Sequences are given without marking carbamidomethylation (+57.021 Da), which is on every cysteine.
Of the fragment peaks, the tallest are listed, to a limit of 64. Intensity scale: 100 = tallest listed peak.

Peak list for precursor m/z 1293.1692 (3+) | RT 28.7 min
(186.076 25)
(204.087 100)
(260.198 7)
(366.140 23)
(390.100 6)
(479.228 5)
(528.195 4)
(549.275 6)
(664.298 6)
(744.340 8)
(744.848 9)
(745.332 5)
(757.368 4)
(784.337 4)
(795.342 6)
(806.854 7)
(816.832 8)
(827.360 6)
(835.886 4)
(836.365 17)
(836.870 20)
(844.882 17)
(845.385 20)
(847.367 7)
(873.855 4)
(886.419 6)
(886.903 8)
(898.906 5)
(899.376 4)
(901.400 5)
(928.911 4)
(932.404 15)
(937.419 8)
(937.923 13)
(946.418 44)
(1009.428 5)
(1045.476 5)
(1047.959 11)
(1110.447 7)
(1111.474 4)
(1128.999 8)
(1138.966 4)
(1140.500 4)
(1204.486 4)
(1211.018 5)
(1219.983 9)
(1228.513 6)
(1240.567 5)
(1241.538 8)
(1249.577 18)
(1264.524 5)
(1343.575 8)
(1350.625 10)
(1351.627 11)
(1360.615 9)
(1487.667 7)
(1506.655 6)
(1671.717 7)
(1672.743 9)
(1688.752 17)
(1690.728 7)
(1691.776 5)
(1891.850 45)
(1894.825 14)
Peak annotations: 260.198 -> y2 +IK | 549.275 -> y4 +CE | 664.298 -> y5 +D | 795.342 -> y6 +M | 932.404 -> y7 +H | 1045.476 -> y8 +L | 1249.577 -> y10 +GF | 1350.625 -> y11 +T | 1487.667 -> y12 +H | 744.340 -> y12++ | 757.368 -> b7 | 1140.500 -> b10 +HMD | 186.076 -> ox HexNAc-H2O | 204.087 -> ox HexNAc | 366.140 -> ox HexHexNAc | 528.195 -> ox Hex2HexNAc | 844.882 -> Y0++ | 946.418 -> Y1++ | 1047.959 -> Y2++ | 1128.999 -> Y3++ | 1688.752 -> Y0 | 1891.850 -> Y1 | 744.848 -> y12++ isotope | 845.385 -> Y0++ isotope | 1351.627 -> y11 isotope
Top candidate: SN(+2188.74)HTGFLHMDCEIK
Reliability: 90%
Theoretical neutral mass: 3876.4845 Da | Bond coverage: 9 of 13 | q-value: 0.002 | From protein: Inactive rhomboid protein 2 (RHBDF2, Q6PJF5) | Stretches of unproven order: S1-N2, G5-F6, C11-E12, I13-K14

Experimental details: The biological material was derived from Homo sapiens. Conditions of this sample: material: cells (anti-HA immunoprecipitate); genotype: HA-iRhom2 wild type; treatment: KRAS G12V expression; medium: DMEM high glucose with 10% FBS; extract: anti-HA pull-down, on-bead tryptic digest. The protease used was trypsin. Instrument: Q Exactive; fragmentation: HCD.